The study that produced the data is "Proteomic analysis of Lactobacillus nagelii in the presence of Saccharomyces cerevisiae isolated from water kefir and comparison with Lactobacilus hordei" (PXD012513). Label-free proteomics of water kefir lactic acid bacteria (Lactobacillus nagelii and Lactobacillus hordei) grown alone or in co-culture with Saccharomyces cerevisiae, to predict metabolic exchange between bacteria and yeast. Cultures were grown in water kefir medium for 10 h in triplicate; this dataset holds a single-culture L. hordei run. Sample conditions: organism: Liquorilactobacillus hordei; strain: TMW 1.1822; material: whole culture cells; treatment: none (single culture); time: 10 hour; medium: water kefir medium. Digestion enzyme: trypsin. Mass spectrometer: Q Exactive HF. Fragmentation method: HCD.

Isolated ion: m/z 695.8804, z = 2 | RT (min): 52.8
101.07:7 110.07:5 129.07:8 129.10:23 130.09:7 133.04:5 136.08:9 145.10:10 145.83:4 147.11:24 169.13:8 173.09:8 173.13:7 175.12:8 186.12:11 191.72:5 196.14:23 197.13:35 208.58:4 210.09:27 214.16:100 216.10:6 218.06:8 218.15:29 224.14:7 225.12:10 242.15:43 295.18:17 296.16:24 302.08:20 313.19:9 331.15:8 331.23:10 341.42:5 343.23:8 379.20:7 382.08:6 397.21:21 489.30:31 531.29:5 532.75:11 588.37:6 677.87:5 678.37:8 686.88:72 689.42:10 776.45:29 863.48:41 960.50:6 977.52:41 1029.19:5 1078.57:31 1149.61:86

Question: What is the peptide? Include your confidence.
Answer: QIATNSSTVSALAK
Assignment confidence: 0.99

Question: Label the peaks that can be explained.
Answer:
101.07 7 a1
110.07 5 ?
129.07 8 ?
129.10 23 y1-H2O
130.09 7 y1-NH3
133.04 5 ?
136.08 9 ?
145.10 10 int(AT-CO)
145.83 4 ?
147.11 24 y1
169.13 8 ?
173.09 8 int(AT)
173.13 7 ?
175.12 8 ?
186.12 11 ?
191.72 5 ?
196.14 23 ?
197.13 35 ?
208.58 4 ?
210.09 27 ?
214.16 100 a2
216.10 6 int(TN)
218.06 8 ?
218.15 29 y2
224.14 7 b2-H2O
225.12 10 b2-NH3
242.15 43 b2
295.18 17 b3-H2O
296.16 24 b3-NH3
302.08 20 ?
313.19 9 b3
331.15 8 ?
331.23 10 y3
341.42 5 ?
343.23 8 ?
379.20 7 ?
382.08 6 ?
397.21 21 b4-NH3
489.30 31 y5
531.29 5 y11-NH3++
532.75 11 ?
588.37 6 y6
677.87 5 ?
678.37 8 ?
686.88 72 precursor-H2O++
689.42 10 y7
776.45 29 y8
863.48 41 y9
960.50 6 y10-NH3
977.52 41 y10
1029.19 5 ?
1078.57 31 y11
1149.61 86 y12

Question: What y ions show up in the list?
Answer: y1, y2, y3, y5, y6, y7, y8, y9, y10, y11 and y12.